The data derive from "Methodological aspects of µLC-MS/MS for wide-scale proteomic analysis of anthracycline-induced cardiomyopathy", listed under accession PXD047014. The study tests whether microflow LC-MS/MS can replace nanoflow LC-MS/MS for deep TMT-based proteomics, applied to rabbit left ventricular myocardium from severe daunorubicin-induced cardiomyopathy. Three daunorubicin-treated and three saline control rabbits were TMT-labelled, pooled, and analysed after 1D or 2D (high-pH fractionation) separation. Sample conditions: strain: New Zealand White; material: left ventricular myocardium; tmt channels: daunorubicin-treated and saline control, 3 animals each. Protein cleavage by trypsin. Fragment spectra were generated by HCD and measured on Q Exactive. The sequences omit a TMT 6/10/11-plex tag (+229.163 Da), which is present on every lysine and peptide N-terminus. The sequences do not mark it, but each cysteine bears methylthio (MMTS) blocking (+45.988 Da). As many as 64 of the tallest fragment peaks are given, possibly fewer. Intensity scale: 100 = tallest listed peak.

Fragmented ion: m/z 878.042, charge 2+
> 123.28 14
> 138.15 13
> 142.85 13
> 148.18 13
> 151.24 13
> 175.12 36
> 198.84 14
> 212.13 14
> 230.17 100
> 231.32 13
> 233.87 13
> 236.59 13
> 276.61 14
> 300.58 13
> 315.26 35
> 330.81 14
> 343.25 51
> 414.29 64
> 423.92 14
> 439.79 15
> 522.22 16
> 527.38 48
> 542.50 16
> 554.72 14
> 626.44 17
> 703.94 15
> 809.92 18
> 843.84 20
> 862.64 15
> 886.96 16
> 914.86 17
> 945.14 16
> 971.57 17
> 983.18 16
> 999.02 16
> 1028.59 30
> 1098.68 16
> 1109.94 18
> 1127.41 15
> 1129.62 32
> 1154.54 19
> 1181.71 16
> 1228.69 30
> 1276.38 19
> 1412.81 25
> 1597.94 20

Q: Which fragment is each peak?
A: cleaved tag (230.17); b2 (414.29); b1 (343.25); b3 (527.38); y1 (175.12); a1 (315.26); y13 (1129.62); y14 (1228.69); y12 (1028.59); y16 (1412.81); b4 (626.44); y11 (971.57); b10 (1098.68)

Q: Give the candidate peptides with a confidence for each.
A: LALVTGASVGIGAAVAR, almost certain

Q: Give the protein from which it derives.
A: Dehydrogenase/reductase SDR family member 11 (DHRS11, A0A2Z6DUF7), residues 13 to 29.

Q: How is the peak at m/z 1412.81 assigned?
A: m/z 1412.81 corresponds to y16, i.e. the last 16 residues (ALVTGASVGIGAAVAR), charge 1+.